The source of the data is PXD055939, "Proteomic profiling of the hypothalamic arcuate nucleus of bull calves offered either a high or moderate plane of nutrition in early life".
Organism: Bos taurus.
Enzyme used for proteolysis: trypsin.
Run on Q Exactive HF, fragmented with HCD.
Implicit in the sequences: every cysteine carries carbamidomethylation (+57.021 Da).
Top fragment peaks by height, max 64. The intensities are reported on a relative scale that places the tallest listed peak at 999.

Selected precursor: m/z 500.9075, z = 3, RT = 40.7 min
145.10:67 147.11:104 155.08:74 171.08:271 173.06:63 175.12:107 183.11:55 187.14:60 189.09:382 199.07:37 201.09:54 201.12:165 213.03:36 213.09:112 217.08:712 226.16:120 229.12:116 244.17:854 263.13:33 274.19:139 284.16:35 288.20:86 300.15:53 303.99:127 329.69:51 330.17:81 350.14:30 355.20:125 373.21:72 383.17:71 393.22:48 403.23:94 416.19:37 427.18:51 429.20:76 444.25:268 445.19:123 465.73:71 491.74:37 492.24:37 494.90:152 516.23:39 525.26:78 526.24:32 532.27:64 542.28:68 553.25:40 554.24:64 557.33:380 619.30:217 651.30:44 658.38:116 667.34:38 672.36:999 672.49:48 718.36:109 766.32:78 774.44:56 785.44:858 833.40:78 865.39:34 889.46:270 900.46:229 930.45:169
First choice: QASFHPDVSEEVR
Confidence in the match: almost certain, 99%
Modifications: none | Theoretical neutral mass: 1499.7005 Da | Bonds covered: 9 of 12 | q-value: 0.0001 | Precursor neutral mass: 1499.701 Da | Stretches of unproven order: Q1-A2, S3-H5
Assignments: 619.30 [y5], 930.45 [y8], 494.90 [precursor-H2O+++], 274.19 [y2], 718.36 [y6], 175.12 [y1], 403.23 [y3], 766.32 [b7-NH3], 833.40 [y7], 525.26 [y9-H2O++], 465.73 [y8++], 383.17 [b7-H2O++], 532.27 [y4], 554.24 [b5-NH3], 651.30 [y11++], 553.25 [b5-H2O], 416.19 [b4-H2O], 865.39 [b8-NH3]